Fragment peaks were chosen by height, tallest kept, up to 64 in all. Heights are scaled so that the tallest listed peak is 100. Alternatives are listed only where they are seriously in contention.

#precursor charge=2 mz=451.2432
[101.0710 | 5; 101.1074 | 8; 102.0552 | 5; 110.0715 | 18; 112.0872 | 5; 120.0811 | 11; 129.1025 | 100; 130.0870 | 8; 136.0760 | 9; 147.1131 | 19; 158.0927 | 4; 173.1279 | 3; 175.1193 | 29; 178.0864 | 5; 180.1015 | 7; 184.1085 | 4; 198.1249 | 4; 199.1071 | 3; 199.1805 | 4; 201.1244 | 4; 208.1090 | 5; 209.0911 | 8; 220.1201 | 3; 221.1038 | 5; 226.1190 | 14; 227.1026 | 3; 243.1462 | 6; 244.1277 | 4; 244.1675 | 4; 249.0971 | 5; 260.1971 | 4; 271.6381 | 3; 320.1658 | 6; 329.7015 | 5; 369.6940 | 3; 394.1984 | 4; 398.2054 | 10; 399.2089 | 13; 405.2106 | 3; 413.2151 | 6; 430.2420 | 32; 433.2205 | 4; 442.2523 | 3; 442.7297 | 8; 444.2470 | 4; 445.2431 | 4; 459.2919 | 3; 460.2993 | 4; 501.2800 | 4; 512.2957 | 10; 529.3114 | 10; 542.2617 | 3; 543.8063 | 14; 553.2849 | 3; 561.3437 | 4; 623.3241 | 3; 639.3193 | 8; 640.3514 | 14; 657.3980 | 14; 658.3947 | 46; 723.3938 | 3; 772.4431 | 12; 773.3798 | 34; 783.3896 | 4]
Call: KDEVPSAR 0.99
Formula: C37H64N12O14; Calculated monoisotopic mass: 900.4665 Da; Matched intensity: 26%; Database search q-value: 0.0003; Residues whose order the peaks leave open: P5-A7
Peak identities: 101.1074 -> a1, 102.0552 -> imm. E, 112.0872 -> imm. R-NH3, 158.0927 -> y1-NH3, 175.1193 -> y1, 226.1190 -> b2-H2O, 227.1026 -> b2-NH3, 244.1277 -> b2, 413.2151 -> y4-NH3, 430.2420 -> y4, 442.7297 -> parent-NH3++, 529.3114 -> y5, 773.3798 -> y7

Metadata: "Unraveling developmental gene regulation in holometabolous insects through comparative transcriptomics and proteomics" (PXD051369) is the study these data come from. Organism of origin: Bombyx mori. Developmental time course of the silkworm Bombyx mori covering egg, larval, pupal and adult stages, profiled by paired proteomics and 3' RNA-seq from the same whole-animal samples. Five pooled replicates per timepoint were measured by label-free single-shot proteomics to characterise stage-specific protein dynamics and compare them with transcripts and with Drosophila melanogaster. The sample: material: whole animal; time: pupa, day 3 post-pupation; stage: pupa. Enzyme: trypsin. Note that the data were acquired on Orbitrap Exploris 480 with HCD fragmentation.